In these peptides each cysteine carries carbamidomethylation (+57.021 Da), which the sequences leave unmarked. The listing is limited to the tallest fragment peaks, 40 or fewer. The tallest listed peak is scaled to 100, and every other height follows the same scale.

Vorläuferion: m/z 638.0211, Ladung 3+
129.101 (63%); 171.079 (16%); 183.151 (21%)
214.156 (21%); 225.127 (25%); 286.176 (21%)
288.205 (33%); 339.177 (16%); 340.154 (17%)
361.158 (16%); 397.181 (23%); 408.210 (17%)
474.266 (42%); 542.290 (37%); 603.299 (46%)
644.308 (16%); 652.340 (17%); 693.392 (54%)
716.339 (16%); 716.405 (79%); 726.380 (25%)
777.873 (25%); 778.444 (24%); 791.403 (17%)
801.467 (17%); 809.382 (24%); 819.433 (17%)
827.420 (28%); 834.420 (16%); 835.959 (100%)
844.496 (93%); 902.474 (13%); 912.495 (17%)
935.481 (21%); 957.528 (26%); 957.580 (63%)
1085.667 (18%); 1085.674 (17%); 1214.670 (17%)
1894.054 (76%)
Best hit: QLDGLGNEKIKLEGELR
Posterior probability: 0.99
PTMs: none
Theoretical neutral mass: 1911.0425 Da
Error: -0.6 ppm
Measured neutral mass: 1911.041 Da
Stretches of unproven order: Q1-L2, G4-L5, G6-E8, G14-E15, L16-R17
Fragment assignments:
129.101 (63%) <?>; 171.079 (16%) <?>; 183.151 (21%) <?>
214.156 (21%) <a2>; 225.127 (25%) <b2-NH3>; 286.176 (21%) <?>
288.205 (33%) <y2>; 339.177 (16%) <?>; 340.154 (17%) <b3-NH3>
361.158 (16%) <?>; 397.181 (23%) <?>; 408.210 (17%) <?>
474.266 (42%) <y4>; 542.290 (37%) <?>; 603.299 (46%) <y5>
644.308 (16%) <?>; 652.340 (17%) <?>; 693.392 (54%) <y12++>
716.339 (16%) <?>; 716.405 (79%) <y6>; 726.380 (25%) <?>
777.873 (25%) <?>; 778.444 (24%) <y14++>; 791.403 (17%) <?>
801.467 (17%) <?>; 809.382 (24%) <b8-H2O>; 819.433 (17%) <?>
827.420 (28%) <?>; 834.420 (16%) <?>; 835.959 (100%) <y15++>
844.496 (93%) <y7>; 902.474 (13%) <?>; 912.495 (17%) <?>
935.481 (21%) <?>; 957.528 (26%) <?>; 957.580 (63%) <y8>
1085.667 (18%) <y9>; 1085.674 (17%) <?>; 1214.670 (17%) <?>
1894.054 (76%) <?>

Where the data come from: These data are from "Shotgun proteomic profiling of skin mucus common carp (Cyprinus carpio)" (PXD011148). Sample source (organism): Cyprinus carpio. The study examines how common carp skin mucus proteins change after exposure to the ciliate parasite Ichthyophthirius multifiliis. Fish were exposed by cohabitation with naturally infected gourami, and their skin mucus was sampled at 1 and 9 days post-exposure, alongside non-exposed controls (3 fish per group). Recorded for this sample: material: skin mucus; treatment: non-exposed control; group: non-exposed control. Protease: trypsin. Measurements were performed with TripleTOF 5600 as the instrument.